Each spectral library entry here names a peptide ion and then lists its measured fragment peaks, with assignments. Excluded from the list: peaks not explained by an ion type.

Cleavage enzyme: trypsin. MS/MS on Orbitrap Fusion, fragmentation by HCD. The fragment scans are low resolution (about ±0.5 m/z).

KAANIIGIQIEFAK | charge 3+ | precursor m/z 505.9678
-----
129.1[801] = y1-H2O
136.1[777] = b3 2+
147.1[573] = y1
365.2[224] = y3
470.3[277] = a5
481.2[270] = b5-NH3
494.2[284] = y4
498.2[1000] = b5
499.2[267] = b5 isotope
566.3[292] = y10 2+
607.2[486] = y5
668.3[471] = b7
669.4[248] = b7 isotope
718.4[212] = y6-NH3
735.3[466] = y6
736.4[231] = y6 isotope
905.4[465] = y8
906.4[223] = y8 isotope
-----
Reliability: 0.99